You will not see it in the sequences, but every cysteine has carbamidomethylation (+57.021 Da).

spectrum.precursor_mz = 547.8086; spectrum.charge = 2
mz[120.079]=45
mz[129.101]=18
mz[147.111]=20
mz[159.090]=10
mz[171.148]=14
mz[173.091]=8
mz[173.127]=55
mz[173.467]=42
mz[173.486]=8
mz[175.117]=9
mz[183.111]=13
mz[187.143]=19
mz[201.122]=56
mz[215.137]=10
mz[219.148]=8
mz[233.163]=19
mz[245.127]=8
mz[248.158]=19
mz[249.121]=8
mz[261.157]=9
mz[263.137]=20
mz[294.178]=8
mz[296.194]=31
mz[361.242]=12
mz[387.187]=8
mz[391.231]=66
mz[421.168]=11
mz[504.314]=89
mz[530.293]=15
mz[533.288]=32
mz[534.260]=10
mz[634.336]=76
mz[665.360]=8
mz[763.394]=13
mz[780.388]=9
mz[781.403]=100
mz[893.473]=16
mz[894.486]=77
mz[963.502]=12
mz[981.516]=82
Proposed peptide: ISLFTGDITK
Probability correct: 0.99
PTMs: none
Calculated mass: 1093.6019 Da
Bonds covered: 8 of 9
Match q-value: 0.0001
Fragment matches:
imm F 120.079
y1-H2O 129.101
y1 147.111
a2 173.127
b2-H2O 183.111
int. IT-CO 187.143
b2 201.122
int. IT 215.137
int. LF-CO 233.163
y2 248.158
int. FT 249.121
int. LF 261.157
b3-H2O 296.194
y3 361.242
int. TGDI 387.187
int. FTGD 421.168
y5 533.288
y6 634.336
y7-H2O 763.394
y7 781.403
y8 894.486
y9-H2O 963.502
y9 981.516

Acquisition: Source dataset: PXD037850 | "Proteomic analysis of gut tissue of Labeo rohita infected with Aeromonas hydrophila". This sample is of Labeo rohita origin. Sample details: material: intestine tissue; treatment: vehicle (PBS injection); time: 48 hours post infection. The enzyme used for digestion was trypsin. Measured on Orbitrap Fusion (HCD).